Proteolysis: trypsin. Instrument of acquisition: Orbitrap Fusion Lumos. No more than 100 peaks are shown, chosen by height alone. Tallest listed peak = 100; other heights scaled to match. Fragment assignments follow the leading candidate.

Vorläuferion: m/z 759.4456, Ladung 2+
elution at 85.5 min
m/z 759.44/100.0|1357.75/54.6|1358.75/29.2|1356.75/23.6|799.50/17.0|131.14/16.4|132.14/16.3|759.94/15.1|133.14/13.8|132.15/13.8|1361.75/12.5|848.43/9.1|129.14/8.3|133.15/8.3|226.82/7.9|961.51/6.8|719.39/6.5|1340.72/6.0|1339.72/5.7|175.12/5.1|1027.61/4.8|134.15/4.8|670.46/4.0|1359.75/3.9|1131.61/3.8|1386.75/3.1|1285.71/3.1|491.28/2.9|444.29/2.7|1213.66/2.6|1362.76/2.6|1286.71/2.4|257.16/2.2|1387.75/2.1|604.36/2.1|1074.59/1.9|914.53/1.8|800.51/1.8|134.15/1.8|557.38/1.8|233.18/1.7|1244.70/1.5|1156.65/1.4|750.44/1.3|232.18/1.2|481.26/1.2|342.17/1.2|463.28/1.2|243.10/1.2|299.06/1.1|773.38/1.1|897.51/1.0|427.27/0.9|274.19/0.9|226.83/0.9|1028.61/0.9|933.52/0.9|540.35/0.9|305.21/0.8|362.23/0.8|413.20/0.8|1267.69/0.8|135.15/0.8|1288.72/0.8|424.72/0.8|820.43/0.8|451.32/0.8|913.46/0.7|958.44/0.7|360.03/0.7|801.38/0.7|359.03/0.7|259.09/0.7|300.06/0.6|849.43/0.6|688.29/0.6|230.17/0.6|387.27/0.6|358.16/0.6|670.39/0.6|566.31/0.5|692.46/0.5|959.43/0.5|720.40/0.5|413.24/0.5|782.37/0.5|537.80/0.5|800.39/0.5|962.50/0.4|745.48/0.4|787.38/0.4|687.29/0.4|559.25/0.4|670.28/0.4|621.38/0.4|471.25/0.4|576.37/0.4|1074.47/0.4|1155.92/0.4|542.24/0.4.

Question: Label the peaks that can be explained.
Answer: [(175.12, "y1 +R"), (274.19, "y2 +V"), (387.27, "y3 +I"), (444.29, "y4 +G"), (557.38, "y5 +I"), (670.46, "y6 +I"), (799.50, "y7 +E"), (914.53, "y8 +D"), (1027.61, "y9 +L"), (1156.65, "y10 +E"), (362.23, "b1 +(tmtpro)-G"), (491.28, "b2 +E"), (604.36, "b3 +L"), (719.39, "b4 +D"), (848.43, "b5 +E"), (961.51, "b6 +I"), (1074.59, "b7 +I"), (1131.61, "b8 +G"), (1244.70, "b9 +I"), (257.16, "y2-NH3"), (427.27, "y4-NH3"), (540.35, "y5-NH3"), (897.51, "y8-NH3"), (463.28, "a2"), (576.37, "a3"), (820.43, "a5"), (933.52, "a6"), (750.44, "p-H2O++"), (759.44, "p++"), (358.16, "internal ELD"), (413.24, "internal EIIG"), (471.25, "internal LDEI"), (305.21, "intact tag"), (129.14, "reporter ion"), (131.14, "reporter ion"), (132.14, "reporter ion"), (132.15, "reporter ion"), (133.14, "reporter ion"), (133.15, "reporter ion"), (134.15, "reporter ion"), (134.15, "reporter ion"), (135.15, "reporter ion"), (720.40, "b4 iso1"), (759.94, "p++ iso1"), (800.51, "y7 iso1"), (849.43, "b5 iso1"), (1028.61, "y9 iso1")]

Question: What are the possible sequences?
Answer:
#1 (tmtpro)-GELDEIIGIVR: firm

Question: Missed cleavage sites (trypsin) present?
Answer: It has none.

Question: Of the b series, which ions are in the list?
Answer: b1, b2, b3, b4, b5, b6, b7, b8 and b9.

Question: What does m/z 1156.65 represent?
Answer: m/z 1156.65: y10, the last 10 residues (ELDEIIGIVR), charge 1+.